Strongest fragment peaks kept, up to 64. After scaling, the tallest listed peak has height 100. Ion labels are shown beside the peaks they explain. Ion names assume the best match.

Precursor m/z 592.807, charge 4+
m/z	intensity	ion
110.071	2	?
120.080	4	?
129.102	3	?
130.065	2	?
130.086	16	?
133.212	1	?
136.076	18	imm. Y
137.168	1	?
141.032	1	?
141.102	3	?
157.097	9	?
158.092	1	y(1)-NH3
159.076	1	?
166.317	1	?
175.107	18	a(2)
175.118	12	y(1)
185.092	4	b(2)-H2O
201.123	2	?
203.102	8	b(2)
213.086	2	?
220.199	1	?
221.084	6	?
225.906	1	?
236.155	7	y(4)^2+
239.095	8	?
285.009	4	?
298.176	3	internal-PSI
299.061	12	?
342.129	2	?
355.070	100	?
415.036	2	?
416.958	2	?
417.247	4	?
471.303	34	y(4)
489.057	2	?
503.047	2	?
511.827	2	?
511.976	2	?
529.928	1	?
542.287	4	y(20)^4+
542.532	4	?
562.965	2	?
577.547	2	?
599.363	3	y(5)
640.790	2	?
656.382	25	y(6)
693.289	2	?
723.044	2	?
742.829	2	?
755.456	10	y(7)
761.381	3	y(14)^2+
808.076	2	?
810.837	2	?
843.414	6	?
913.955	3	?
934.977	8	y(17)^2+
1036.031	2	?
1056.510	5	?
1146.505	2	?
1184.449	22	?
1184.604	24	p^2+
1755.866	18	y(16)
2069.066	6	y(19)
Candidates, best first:
#1 TTPSIIAYTQDGETLVGQPAKR + a sodium ion in place of a proton (+21.982 Da) (site open) (confidence 40%)
Neutral mass: 2367.199 Da

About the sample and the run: Proteolysis: trypsin. Which instrument? Orbitrap Fusion Lumos. Note that fragments of known charge are reported as if singly charged.